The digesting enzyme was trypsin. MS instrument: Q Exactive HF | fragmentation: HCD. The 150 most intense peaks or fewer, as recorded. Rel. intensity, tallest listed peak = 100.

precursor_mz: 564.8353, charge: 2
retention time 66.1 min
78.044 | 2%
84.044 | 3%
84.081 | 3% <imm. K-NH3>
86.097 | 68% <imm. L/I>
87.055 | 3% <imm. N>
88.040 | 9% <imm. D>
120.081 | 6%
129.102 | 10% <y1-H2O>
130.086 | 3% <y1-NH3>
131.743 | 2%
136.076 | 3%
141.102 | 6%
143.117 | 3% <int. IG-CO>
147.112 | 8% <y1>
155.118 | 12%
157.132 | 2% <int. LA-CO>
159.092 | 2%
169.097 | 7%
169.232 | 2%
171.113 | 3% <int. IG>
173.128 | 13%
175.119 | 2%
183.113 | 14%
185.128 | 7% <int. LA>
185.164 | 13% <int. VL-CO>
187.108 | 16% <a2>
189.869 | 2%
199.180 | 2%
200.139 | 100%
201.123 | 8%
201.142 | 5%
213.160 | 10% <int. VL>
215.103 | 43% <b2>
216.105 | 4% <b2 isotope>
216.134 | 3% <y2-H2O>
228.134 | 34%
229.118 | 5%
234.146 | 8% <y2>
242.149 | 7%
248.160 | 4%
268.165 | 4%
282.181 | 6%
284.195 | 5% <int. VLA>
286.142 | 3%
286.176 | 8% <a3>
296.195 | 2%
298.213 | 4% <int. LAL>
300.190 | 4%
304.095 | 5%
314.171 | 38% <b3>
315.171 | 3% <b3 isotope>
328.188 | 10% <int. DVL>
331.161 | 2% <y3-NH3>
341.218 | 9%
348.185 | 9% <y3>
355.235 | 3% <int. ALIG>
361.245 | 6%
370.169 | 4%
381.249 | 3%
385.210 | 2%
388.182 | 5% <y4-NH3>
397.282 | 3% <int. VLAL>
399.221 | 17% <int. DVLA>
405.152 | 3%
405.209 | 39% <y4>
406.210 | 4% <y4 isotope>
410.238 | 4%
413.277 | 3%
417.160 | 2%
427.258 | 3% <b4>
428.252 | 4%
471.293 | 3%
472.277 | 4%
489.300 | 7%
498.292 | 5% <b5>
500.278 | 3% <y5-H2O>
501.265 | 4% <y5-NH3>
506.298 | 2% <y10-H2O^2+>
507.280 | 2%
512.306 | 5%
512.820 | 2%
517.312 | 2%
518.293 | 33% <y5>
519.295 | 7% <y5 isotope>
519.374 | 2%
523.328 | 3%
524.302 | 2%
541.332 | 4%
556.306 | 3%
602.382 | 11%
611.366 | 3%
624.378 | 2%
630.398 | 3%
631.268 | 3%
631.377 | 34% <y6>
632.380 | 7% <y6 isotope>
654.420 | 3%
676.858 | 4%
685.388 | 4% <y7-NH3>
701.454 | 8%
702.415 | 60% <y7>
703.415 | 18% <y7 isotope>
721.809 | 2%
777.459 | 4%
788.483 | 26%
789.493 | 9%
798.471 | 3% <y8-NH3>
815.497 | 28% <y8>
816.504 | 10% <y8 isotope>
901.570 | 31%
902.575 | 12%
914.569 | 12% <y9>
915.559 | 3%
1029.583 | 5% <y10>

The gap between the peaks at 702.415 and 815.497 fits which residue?
Difference 113.082, in line with leucine or isoleucine (L/I) (residue mass 113.084).

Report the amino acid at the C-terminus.
Lysine [K].

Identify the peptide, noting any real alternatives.
VDVLALIGNSK
Certainty: secure, 99%
Other possibilities: none close

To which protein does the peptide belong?
Glyceraldehyde-3-phosphate dehydrogenase (NADP+) (SAMN05192540_2746, A0A1H4R2S0, Maribacter dokdonensis), residues 243 to 253; it is shared, with other genes numbering 3.